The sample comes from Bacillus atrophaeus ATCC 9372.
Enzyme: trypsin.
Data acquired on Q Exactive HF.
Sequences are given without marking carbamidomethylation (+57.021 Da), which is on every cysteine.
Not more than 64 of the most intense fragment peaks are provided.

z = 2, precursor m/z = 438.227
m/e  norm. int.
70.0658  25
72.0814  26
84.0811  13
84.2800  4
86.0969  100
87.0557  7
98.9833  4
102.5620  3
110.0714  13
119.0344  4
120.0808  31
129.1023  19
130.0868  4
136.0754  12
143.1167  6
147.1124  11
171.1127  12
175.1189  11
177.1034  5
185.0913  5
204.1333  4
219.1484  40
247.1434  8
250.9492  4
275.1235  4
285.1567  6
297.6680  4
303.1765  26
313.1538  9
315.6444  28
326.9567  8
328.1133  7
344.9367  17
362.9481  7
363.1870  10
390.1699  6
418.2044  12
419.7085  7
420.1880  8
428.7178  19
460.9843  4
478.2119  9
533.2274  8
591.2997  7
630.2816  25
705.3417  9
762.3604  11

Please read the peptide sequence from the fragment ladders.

From precursor m/z 438.227 and charge 2+, the neutral mass comes to 874.439 Da.

The y ladder begins at 19.018 (water plus a proton) and is read from the C-terminus:
y1 147.1124: +128.0946 = K
y3 363.1870: +216.0746 = tentatively D + T, or E + S, order unknown
y4 478.2119: +115.0249 = D
y5 591.2997: +113.0878 = L/I
y6 705.3417: +114.0420 = N
y7 762.3604: +57.0187 = G
From: last y ion; to: whole peptide (MH+); difference: 113.09 = L/I

b series | from N-terminus | start H+ (1.007):
b2 171.1127: +170.1054 = tentatively A + V, or G + L/I, order unknown
b3 285.1567: +114.0440 = N

From these steps alone: LGNLD[gap 216.0746]K. L is written for L/I.

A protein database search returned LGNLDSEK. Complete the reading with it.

Gap 216.0746 -> SE (216.075)
The peptide's calculated mass is 874.440 Da.

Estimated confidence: near certain, 99%
Identified fragments: 147.1124: y1+; 363.1870: y3+; 478.2119: y4+; 591.2997: y5+; 705.3417: y6+; 762.3604: y7+; 171.1127: b2+; 285.1567: b3+; 129.1023: y1-H2O+; 130.0868: y1-NH3+; 143.1167: a2+; 84.0811: immonium K-NH3; 86.0969: immonium L/I; 87.0557: immonium N